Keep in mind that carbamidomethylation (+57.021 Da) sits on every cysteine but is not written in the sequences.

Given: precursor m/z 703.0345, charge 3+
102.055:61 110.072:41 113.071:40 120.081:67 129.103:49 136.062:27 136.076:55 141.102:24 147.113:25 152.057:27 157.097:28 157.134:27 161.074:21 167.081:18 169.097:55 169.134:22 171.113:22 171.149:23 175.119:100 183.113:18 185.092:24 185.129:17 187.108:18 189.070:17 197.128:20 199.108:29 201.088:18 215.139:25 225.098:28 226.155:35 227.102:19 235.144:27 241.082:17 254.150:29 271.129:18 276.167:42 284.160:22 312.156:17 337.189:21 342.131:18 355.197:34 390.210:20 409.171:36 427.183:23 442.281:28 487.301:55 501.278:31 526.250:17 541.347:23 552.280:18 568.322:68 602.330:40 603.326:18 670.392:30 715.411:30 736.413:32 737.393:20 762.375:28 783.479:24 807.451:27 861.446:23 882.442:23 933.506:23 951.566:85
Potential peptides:
1. SPPSPAISPVVAVAVS[Phospho]PPAQR, 90%
Error: -2.7 ppm; Share of listed intensity explained: 20%; Bond coverage: 5 of 20; Species: Neurospora crassa; Stretches of unproven order: S1-P2, P3-S8, P9-V10, V11-S16, P17-Q20
Explained peaks: 175.119 [y1], 568.322 [y5], 185.092 [b2], 737.393 [b8], 933.506 [b10], 736.413 [y7-H3PO4], 807.451 [y8-H3PO4], 861.446 [y17-NH3++], 167.081 [b2-H2O], 157.097 [a2], 254.150 [a3]

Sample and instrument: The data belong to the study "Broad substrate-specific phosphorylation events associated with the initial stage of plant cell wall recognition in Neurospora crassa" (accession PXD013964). Source organism: Neurospora crassa. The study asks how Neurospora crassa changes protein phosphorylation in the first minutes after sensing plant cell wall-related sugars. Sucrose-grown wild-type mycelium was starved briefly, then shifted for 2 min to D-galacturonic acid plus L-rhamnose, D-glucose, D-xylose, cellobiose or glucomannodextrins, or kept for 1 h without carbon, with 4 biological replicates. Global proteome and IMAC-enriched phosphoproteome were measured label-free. Sample conditions: strain: FGSC 2489; genotype: wild type; medium: Vogel's salts, pre-grown on 2% sucrose; treatment: D-glucose; dose: 2 mM; time: 2 minute; extract: IMAC phosphopeptide enrichment. Protease used: trypsin. The mass spectrometer was Q Exactive.